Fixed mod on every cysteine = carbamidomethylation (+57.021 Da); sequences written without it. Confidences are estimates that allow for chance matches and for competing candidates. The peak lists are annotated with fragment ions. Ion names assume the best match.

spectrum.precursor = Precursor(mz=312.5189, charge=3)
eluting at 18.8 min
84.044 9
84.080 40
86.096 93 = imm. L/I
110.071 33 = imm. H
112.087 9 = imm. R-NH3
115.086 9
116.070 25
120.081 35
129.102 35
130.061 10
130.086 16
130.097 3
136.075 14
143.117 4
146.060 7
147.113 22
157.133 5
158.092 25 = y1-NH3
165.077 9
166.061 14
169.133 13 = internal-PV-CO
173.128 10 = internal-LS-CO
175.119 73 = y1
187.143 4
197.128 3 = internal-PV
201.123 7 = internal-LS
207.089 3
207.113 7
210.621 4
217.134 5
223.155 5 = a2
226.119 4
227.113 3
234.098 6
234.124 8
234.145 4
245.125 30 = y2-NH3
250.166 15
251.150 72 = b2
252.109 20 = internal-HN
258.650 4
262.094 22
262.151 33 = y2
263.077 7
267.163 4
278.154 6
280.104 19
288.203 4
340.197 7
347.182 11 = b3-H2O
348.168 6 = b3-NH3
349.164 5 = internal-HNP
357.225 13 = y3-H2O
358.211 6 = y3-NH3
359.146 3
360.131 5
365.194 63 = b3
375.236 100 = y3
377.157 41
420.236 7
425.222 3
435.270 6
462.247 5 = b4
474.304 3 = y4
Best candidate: IHNPVLSR [99%]
Chemical formula: C41H70N14O11 | Monoisotopic mass: 934.5348 Da | Precursor error: +0.0 ppm | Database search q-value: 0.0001 | Protein match: Uncharacterized protein (TGME49_245640, A0A125YPZ5) | Position in protein: 247-254 | Taxon: Toxoplasma gondii | Stretches of unproven order: I1-H2

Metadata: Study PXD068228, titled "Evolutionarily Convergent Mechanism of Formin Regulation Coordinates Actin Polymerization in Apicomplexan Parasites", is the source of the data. Derived from Toxoplasma gondii ME49. Sample details: strain: ME49; extract: in-gel tryptic digest. Proteolysis: trypsin. Mass spectrometer: Orbitrap Eclipse.